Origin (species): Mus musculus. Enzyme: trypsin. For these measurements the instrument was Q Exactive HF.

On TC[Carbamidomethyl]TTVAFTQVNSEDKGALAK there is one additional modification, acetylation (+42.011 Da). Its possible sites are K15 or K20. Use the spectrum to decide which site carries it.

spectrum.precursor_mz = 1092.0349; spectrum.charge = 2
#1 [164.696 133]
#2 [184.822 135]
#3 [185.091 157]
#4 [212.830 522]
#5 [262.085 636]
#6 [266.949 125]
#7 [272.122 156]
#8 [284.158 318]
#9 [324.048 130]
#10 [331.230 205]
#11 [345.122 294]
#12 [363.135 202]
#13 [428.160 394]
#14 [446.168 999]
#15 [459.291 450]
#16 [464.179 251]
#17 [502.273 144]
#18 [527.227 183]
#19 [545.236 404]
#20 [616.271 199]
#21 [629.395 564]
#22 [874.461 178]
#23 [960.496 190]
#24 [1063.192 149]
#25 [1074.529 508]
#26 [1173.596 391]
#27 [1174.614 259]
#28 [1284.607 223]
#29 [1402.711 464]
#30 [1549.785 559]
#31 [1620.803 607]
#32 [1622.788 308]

It is K15, and not K20, that fits y_3 at 331.230 and y_5 at 459.291. The peptide is TC[Carbamidomethyl]TTVAFTQVNSEDK[Acetyl]GALAK, with the modification on K15.

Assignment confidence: confident, 99%
Peak assignments:
262.085,b_2
331.230,y_3
345.122,b_3-H2O
363.135,b_3
446.168,b_4-H2O
459.291,y_5
464.179,b_4
545.236,b_5-H2O
616.271,b_6-H2O
629.395,y_6
960.496,y_9
1074.529,y_10
1173.596,y_11
1402.711,y_13
1549.785,y_14
1620.803,y_15